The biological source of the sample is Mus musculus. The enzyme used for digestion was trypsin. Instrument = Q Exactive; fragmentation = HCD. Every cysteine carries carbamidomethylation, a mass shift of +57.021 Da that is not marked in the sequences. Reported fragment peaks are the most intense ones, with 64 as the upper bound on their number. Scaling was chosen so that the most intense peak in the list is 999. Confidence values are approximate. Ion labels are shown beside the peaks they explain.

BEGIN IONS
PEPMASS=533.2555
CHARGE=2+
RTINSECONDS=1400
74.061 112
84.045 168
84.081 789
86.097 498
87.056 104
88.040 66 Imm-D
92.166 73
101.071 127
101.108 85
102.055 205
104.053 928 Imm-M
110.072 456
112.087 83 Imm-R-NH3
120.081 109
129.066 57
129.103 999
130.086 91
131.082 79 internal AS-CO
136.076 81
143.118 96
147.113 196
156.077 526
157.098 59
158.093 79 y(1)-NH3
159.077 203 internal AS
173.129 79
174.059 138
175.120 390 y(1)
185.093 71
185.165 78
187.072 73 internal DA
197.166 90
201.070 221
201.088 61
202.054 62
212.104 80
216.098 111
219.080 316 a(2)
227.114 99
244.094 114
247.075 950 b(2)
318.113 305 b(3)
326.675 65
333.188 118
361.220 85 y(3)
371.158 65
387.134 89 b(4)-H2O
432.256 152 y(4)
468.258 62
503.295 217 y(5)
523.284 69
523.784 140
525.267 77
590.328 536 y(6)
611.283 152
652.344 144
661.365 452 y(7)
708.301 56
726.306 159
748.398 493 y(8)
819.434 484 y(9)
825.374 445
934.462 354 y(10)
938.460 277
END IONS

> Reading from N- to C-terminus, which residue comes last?
Arginine [R].

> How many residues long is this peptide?
Peptide length = 11 residues.

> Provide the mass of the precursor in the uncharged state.
That works out to 1064.496 Da: (m/z − 1.00728) × 2.

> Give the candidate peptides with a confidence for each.
MDASASAASVR
Estimated probability: 99%
Probably mixed in: KLVDYDSAR (2+), giving 333.188 -> y(3); 611.283 -> y(5); 726.306 -> y(6); 825.374 -> y(7); 938.460 -> y(8)